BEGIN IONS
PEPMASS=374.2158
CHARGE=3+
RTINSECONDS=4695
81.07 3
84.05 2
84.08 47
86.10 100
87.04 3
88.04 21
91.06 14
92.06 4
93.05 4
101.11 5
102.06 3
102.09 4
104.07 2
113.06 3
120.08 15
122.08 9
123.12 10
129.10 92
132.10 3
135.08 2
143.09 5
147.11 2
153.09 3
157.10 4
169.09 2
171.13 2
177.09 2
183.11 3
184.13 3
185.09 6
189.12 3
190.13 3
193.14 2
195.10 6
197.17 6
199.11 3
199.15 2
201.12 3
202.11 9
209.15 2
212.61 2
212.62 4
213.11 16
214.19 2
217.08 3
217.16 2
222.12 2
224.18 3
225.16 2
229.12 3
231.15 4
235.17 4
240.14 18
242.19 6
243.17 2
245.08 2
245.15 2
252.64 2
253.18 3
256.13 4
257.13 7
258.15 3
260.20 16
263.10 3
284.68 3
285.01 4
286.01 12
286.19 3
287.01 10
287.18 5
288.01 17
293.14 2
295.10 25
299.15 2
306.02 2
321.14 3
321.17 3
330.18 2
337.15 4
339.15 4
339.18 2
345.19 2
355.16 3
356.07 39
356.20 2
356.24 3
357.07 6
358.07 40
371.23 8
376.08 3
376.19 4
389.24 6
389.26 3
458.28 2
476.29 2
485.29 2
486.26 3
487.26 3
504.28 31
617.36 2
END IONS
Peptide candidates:
  KLFDLDEKL	0.99
Monoisotopic mass: 1119.6176 Da | Bond coverage: 7 of 8 | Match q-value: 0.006 | Source protein: Protein SAAL1 (SAAL1, Q96ER3) | Location: 209-217 | Species: Homo sapiens | Precursor neutral mass: 1119.626 Da
Explained peaks: {"immonium E-H2O": 84.05, "immonium K-NH3": 84.08, "immonium L/I": 86.10, "immonium D": 88.04, "a1": 101.11, "immonium E": 102.06, "immonium F": 120.08, "y1": 132.10, "a2": 214.19, "b2-H2O": 224.18, "b2-NH3": 225.16, "b2": 242.19, "y2-NH3": 243.17, "y4²⁺": 252.64, "y2": 260.20, "y3-H2O": 371.23, "int(LFD)": 376.19, "y3": 389.24, "b3": 389.26, "a4": 476.29, "b4-NH3": 487.26, "b4": 504.28, "b5": 617.36}

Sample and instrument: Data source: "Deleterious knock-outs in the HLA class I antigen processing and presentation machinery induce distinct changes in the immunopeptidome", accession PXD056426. The sample originates from Homo sapiens. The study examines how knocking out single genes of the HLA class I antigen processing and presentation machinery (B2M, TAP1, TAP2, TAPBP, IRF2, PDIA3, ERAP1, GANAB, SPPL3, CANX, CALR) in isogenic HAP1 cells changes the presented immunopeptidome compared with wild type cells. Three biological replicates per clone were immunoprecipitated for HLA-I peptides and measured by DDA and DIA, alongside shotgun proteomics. Recorded for this sample: strain: HAP1; material: cultured cells; extract: HLA class I immunopeptides (W6/32 immunoprecipitation). Digestion protocol: none (no protease). Which instrument and fragmentation? Q Exactive HF and HCD.